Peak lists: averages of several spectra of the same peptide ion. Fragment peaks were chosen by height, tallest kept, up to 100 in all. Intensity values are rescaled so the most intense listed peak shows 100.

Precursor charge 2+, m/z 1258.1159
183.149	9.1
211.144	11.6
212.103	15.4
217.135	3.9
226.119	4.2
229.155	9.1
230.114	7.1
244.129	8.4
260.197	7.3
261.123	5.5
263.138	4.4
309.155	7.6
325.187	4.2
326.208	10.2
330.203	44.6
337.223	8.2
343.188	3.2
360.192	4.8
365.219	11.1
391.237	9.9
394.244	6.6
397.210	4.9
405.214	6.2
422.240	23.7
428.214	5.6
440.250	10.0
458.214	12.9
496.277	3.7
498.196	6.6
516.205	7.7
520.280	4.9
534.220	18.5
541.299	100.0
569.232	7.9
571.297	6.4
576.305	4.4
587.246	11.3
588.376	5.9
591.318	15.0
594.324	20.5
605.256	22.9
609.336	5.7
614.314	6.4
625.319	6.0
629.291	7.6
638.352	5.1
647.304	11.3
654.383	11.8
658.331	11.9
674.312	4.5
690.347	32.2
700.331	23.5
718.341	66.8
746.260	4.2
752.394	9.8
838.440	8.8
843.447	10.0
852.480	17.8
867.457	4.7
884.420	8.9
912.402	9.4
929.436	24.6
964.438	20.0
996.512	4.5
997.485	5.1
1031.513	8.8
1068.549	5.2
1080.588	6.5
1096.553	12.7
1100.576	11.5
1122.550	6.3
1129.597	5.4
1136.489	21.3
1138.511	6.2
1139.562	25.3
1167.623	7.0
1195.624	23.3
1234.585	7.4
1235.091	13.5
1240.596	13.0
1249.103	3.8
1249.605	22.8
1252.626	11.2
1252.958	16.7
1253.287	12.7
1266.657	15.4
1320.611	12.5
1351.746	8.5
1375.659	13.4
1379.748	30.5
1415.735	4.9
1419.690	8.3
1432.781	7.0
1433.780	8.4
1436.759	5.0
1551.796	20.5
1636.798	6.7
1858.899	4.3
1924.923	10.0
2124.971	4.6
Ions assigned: y2 260.197, y3 391.237, y4 520.280, y5 591.318, y9 964.438, y11 1136.489, y13 1320.611, y14 1419.690, b2 343.188, b3 458.214, b4 571.297, b5 658.331, b8 997.485, b9 1096.553, b10 1195.624, b11 1266.657, b12 1379.748, b13 1436.759, b14 1551.796, b18 1924.923, b11-NH3^2 625.319, a9 1068.549, a10 1167.623, a12 1351.746, precursor-H2O^2 1249.103, int PQNVVA 609.336
Top candidate: RWDLSPQNVVAIGDSGNDAEMLK [firm, 99%]
Formula: C107H171N31O37S; Theoretical neutral mass: 2514.2173 Da; Matched intensity: 24%; Cleavages seen: 15 of 22; Taxon: Escherichia coli

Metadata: The analysed material came from Escherichia coli. The fragments were produced by HCD.